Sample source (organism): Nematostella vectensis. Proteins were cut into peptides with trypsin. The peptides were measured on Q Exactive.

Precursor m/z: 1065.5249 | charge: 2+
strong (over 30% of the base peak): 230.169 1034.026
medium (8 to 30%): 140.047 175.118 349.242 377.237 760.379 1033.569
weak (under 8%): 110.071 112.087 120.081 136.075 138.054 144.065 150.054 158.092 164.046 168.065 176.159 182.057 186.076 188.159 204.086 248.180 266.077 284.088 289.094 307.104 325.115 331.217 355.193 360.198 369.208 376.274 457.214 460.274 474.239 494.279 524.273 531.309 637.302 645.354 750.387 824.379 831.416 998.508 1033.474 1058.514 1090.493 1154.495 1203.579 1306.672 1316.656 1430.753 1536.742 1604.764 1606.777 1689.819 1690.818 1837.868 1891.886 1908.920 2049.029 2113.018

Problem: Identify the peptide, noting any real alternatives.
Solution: (tmt)-FM(ox)ANDASDGLLLYNGQR (0.99)

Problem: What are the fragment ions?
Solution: 112.087 [imm. R-17], 120.081 [imm. F], 136.075 [imm. Y], 158.092 [y1-17], 175.118 [y1], 230.169 [intact tag], 349.242 [a1], 360.198 [y3], 377.237 [b1], 457.214 [y4-17], 460.274 [b2-64], 474.239 [y4], 524.273 [b2], 531.309 [b3-64], 637.302 [y5], 645.354 [b4-64], 750.387 [y6], 760.379 [b5-64], 824.379 [b5], 831.416 [b6-64], 1033.474 [b8-64], 1033.569 [y9], 1090.493 [b9-64], 1154.495 [b9], 1203.579 [b10-64], 1306.672 [y12], 1316.656 [b11-64], 1606.777 [y15], 1689.819 [y16-64]

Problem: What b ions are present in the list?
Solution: b1, b2, b5 and b9.

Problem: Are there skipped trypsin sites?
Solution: No site was missed.

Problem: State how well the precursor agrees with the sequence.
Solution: Theory gives m/z 1065.5280; the error is then -2.9 ppm.

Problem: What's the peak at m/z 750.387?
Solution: m/z 750.387, ion y6, the last 6 residues (LYNGQR), charge 1+.